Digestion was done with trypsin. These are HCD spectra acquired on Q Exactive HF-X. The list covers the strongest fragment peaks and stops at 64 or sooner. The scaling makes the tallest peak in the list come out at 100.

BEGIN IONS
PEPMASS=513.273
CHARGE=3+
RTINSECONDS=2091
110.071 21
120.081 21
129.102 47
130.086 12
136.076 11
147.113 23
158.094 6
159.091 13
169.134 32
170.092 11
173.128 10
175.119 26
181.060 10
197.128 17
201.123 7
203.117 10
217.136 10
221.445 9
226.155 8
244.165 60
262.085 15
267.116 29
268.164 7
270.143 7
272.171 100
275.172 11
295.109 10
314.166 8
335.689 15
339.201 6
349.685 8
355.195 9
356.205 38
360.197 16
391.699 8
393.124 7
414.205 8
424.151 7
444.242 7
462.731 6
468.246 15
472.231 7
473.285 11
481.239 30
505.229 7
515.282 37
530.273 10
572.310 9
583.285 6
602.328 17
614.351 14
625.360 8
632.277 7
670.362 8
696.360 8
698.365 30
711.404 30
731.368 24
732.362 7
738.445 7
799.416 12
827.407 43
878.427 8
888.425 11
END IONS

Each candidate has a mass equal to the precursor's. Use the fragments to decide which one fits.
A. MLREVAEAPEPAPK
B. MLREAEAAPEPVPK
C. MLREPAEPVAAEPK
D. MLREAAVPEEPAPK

C fits best. b and y ions matched: 6 for A, 5 for B, 16 for C and 5 for D.

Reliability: confident
Assignments: 129.102 (y(1)-H2O); 130.086 (y(1)-NH3); 147.113 (y(1)); 201.123 (b(3)^2+); 217.136 (a(2)); 226.155 (y(2)-H2O); 244.165 (y(2)); 268.164 (PVA internal); 314.166 (b(5)^2+); 339.201 (PVAA internal); 349.685 (b(6)^2+); 355.195 (y(3)-H2O); 356.205 (y(7)^2+); 414.205 (b(7)^2+); 444.242 (y(4)); 462.731 (b(8)^2+); 468.246 (PVAAE internal); 515.282 (y(5)); 530.273 (b(4)); 614.351 (y(6)); 696.360 (b(13)^2+); 698.365 (b(6)); 711.404 (y(7)); 799.416 (a(7)); 827.407 (b(7))